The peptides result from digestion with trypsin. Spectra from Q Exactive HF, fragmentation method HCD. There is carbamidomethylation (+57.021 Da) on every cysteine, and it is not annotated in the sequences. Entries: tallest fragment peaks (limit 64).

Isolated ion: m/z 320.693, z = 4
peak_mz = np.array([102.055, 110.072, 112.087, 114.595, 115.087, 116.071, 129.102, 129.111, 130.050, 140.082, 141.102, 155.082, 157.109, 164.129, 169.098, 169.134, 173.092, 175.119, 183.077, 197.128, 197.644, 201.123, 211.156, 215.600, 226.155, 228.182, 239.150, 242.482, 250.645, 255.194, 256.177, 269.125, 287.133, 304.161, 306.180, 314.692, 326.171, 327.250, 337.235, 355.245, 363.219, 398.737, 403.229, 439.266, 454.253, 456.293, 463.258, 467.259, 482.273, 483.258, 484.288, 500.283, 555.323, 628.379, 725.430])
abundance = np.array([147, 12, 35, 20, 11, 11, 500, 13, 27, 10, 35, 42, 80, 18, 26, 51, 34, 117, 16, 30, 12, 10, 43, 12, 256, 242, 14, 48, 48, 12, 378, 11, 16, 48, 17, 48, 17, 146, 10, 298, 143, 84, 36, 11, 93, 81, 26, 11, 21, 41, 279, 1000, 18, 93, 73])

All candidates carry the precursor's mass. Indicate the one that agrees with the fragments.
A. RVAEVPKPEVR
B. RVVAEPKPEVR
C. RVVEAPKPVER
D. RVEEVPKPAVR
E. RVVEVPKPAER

Choice C, RVVEAPKPVER. The b and y ion matches total 12 for A, 14 for B, 17 for C, 2 for D and 7 for E.

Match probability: 99%
Annotated peaks: 102.055 -> imm(E), 112.087 -> imm(R-NH3), 129.111 -> a1, 141.102 -> internal AP-CO, 157.109 -> y1-H2O, 169.098 -> internal AP, 169.134 -> internal PV-CO, 175.119 -> y1, 197.128 -> internal PV, 226.155 -> internal PK, 228.182 -> a2, 239.150 -> b2-NH3, 242.482 -> y6+++, 250.645 -> y4++, 256.177 -> b2, 287.133 -> y2-NH3, 304.161 -> y2, 306.180 -> y5-NH3++, 314.692 -> y5++, 326.171 -> internal PVE, 327.250 -> a3, 337.235 -> b3-H2O, 355.245 -> b3, 363.219 -> y6++, 398.737 -> y7++, 403.229 -> y3, 439.266 -> b8++, 454.253 -> y8-H2O++, 456.293 -> a4, 463.258 -> y8++, 467.259 -> b4-NH3, 482.273 -> y4-H2O, 483.258 -> y4-NH3, 484.288 -> b4, 500.283 -> y4, 555.323 -> b5, 628.379 -> y5, 725.430 -> y6